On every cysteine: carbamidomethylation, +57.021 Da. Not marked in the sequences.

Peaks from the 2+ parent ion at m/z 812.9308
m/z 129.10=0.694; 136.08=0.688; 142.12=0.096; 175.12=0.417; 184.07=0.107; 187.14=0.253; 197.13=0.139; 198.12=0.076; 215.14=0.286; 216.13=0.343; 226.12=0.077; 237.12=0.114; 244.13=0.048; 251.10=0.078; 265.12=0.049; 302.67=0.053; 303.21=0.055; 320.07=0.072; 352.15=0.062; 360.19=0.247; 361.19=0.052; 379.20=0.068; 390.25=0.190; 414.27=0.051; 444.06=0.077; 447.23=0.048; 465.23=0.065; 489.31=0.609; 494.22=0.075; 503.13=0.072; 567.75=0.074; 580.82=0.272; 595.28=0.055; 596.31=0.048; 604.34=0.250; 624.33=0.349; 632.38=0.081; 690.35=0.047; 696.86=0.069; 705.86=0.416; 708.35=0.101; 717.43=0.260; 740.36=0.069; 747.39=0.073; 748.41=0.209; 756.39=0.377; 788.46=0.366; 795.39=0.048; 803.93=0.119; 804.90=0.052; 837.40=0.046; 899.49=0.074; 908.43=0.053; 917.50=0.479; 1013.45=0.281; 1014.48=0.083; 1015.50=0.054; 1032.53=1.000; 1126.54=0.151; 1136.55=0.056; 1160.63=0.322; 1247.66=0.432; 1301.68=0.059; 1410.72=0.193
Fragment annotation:
175.12,y1 +R
303.21,y2 +K
390.25,y3 +S
489.31,y4 +V
604.34,y5 +D
717.43,y6 +L
788.46,y7 +A
917.50,y8 +E
1032.53,y9 +D
1160.63,y10 +K
580.82,y10(2+)
1247.66,y11 +S
624.33,y11(2+)
1410.72,y12 +Y
705.86,y12(2+)
756.39,y13(2+) +T
215.14,b2 +IT
465.23,b4 +YS
708.35,b6 +KD
837.40,b7 +E
908.43,b8 +A
1136.55,b10 +LD
899.49,y8-18
1015.50,y9-17
696.86,y12-18(2+)
197.13,b2-18
360.19,b3-18
447.23,b4-18
690.35,b6-18
187.14,a2
803.93,parent-18(2+)
198.12,int SK-18
216.13,int SK
237.12,int TY-28
244.13,int KD
251.10,int YS
265.12,int TY
352.15,int TYS
379.20,int YSK
494.22,int YSKD
136.08,Imm-Y
Candidate peptides:
1. ITYSKDEALDVSKR, probability 99%
Elemental formula: C70H117N19O25
Share of listed intensity explained: 78%
Observed mass: 1623.847 Da
Residues whose order the peaks leave open: none

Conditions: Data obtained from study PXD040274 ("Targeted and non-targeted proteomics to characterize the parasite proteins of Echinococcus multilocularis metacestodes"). This sample is of Echinococcus multilocularis origin. The sample: material: metacestode vesicle tissue; method: nanoLC C18, Q Exactive, data-dependent label-free. Cleaved with trypsin. Fragmentation mode: HCD.